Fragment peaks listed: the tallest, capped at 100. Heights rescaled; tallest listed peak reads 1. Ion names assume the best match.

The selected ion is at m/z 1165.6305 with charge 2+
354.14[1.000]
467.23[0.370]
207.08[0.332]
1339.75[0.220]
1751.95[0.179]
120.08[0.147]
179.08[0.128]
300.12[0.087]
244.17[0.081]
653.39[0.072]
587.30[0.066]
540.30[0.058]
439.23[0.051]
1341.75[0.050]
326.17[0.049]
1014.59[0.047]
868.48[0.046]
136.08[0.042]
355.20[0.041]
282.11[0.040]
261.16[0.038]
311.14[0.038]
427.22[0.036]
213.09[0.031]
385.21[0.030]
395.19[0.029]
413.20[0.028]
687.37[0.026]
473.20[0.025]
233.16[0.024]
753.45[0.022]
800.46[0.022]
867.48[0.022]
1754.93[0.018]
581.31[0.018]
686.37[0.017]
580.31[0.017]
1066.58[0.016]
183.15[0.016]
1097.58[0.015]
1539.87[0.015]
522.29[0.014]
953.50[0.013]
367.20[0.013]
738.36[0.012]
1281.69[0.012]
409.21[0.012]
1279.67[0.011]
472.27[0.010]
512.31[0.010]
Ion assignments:
m/z 244.17: y2 +PK
m/z 472.27: y4 +VE
m/z 587.30: y5 +D
m/z 686.37: y6 +V
m/z 207.08: b1 +[+43.0058]-Y
m/z 354.14: b2 +F
m/z 467.23: b3 +I
m/z 580.31: b4 +L
m/z 355.20: y3-H2O
m/z 179.08: a1
m/z 439.23: a3
m/z 213.09: PD internal
m/z 233.16: FI-CO internal
m/z 261.16: FI internal
m/z 282.11: PDS-H2O internal
m/z 300.12: PDS internal
m/z 413.20: LPDS internal
m/z 427.22: PLDT internal
m/z 540.30: PLDTL internal
m/z 653.39: PLDTLL internal
m/z 120.08: Imm-F
m/z 136.08: Imm-Y
Best hit: [+43.0058]-YFILPDSLPLDTLLVDVEPK
Match probability: 40%
Measured neutral mass: 2329.246 Da

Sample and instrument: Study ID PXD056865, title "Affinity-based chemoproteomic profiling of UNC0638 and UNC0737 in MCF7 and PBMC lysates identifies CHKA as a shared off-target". In terms of species, the sample is from Homo sapiens. Conditions of this sample: strain: MCF7; material: whole cell lysate; extract: affinity pull-down on immobilised UNC0965 (biotinylated UNC0638). Protease used: trypsin. Tandem mass spectra were obtained on Q Exactive. Note that fragments of known charge are reported as if singly charged.